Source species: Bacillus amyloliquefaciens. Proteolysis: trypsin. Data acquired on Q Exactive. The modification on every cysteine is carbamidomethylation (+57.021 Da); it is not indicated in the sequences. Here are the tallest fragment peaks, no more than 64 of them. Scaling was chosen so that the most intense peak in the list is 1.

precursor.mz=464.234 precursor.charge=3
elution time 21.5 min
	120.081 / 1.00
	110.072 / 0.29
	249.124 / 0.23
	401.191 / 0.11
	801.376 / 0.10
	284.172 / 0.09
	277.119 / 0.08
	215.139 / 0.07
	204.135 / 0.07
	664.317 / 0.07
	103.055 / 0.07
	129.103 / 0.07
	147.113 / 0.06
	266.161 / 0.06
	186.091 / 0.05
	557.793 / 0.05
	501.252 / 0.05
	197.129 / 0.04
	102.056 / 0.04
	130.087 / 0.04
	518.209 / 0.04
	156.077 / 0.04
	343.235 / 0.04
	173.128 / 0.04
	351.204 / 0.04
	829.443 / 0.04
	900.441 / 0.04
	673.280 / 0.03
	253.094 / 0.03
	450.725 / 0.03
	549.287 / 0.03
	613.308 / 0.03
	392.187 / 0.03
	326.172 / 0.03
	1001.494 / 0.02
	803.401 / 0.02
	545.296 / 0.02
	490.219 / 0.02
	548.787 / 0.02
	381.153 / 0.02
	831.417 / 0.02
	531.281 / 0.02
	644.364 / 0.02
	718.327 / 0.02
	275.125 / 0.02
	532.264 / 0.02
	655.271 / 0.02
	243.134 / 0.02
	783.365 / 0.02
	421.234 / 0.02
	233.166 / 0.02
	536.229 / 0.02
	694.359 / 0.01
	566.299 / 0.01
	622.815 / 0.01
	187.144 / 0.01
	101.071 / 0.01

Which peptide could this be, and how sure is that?
FELTVHDQHHK - 99%

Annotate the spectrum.
y1 = 147.113; y2 = 284.172; y3 = 421.234; y4 = 549.287; y5 = 664.317; y6 = 801.376; y6++ = 401.191; y7 = 900.441; y7++ = 450.725; y8 = 1001.494; y8++ = 501.252; y9++ = 557.793; b2 = 277.119; y1-H2O = 129.103; y1-NH3 = 130.087; y2-H2O = 266.161; y4-H2O = 531.281; y4-NH3 = 532.264; y6-H2O = 783.365; y6-H2O++ = 392.187; y9-H2O++ = 548.787; y10-H2O++ = 613.308; a2 = 249.124; internal LT-CO = 187.144; internal LT-H2O = 197.129; internal LT = 215.139; internal EL = 243.134; internal HD = 253.094; internal HH = 275.125; internal HDQ = 381.153; internal HDQH = 518.209; imm Q = 101.071; imm E = 102.056; imm H = 110.072; imm F = 120.081

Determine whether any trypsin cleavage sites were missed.
The peptide contains none.